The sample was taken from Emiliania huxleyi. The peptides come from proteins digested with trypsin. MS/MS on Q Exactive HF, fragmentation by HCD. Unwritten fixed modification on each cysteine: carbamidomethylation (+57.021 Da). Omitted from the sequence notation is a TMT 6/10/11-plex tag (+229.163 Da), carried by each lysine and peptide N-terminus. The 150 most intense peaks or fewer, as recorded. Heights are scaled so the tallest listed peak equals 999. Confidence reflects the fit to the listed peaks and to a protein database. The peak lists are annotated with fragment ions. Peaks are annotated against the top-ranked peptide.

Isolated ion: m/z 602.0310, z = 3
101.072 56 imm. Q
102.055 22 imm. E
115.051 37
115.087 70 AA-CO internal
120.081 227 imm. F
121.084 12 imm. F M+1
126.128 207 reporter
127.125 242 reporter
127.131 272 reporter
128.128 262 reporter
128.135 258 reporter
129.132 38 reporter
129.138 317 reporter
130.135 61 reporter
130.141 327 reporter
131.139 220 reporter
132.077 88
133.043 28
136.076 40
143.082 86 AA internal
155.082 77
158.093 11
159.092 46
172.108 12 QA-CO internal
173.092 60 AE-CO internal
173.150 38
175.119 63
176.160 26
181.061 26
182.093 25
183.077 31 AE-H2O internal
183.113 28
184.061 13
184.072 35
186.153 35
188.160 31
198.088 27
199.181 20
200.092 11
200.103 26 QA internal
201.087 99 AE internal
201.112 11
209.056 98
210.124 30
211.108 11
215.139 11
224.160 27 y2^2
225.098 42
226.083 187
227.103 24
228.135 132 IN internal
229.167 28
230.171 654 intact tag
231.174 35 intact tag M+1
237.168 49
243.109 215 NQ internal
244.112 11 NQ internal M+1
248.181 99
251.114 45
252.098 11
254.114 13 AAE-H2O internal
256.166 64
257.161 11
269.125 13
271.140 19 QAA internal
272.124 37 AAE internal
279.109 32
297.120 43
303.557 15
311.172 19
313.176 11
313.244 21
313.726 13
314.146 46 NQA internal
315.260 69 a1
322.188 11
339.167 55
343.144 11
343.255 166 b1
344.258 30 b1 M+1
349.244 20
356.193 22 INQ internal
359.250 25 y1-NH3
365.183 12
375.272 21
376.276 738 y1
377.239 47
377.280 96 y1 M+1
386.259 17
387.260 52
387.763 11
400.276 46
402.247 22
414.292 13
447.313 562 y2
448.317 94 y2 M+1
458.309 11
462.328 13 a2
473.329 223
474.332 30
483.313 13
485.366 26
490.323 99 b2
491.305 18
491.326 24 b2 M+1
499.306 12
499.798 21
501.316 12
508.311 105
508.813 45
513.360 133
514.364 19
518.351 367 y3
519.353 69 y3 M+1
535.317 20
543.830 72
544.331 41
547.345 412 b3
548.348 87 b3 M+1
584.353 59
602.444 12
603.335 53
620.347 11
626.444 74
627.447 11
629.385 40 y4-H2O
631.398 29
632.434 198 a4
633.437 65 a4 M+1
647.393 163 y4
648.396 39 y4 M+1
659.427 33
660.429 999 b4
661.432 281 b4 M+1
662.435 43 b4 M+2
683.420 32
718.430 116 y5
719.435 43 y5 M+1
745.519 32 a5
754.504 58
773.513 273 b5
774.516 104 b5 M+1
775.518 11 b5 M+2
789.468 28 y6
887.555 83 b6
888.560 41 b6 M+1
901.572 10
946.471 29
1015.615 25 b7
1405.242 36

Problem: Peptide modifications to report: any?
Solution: No, none.

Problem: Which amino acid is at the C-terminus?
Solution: It is lysine (K).

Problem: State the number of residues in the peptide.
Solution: 13 residues in total.

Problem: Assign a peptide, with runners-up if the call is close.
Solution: LFGLINQAAEAAK 99%

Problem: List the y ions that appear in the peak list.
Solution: y1, y2, y3, y4, y5 and y6.

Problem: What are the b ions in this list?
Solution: b1, b2, b3, b4, b5, b6 and b7.